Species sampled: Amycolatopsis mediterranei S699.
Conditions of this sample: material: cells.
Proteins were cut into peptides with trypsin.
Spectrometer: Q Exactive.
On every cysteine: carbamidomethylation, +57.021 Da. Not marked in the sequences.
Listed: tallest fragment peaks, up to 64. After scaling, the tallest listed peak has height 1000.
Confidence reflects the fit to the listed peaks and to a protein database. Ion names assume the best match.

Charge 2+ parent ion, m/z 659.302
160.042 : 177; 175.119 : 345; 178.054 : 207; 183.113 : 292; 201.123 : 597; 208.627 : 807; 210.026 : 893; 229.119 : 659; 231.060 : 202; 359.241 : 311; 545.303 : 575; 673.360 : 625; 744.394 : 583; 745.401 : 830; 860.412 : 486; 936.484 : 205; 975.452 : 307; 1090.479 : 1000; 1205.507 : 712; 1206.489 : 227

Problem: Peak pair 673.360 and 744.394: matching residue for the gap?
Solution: Gap: 71.034 | Match: alanine (A) | Residue mass: 71.037

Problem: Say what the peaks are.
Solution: 175.119 [y1 +R], 359.241 [y3 +AL], 545.303 [y5 +AD], 673.360 [y6 +Q], 744.394 [y7 +A], 229.119 [b2 +LD], 201.123 [a2]

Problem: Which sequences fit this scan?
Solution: LDDDDAQADALR - 99%

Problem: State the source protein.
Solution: ATPase (RAM_06020, A0A9R0NS93), residues 808 to 819.

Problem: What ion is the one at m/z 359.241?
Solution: The peak at m/z 359.241 is assigned to y3, which represents the last 3 residues (ALR), charge 1+.

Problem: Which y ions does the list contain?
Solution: y1, y3, y5, y6 and y7.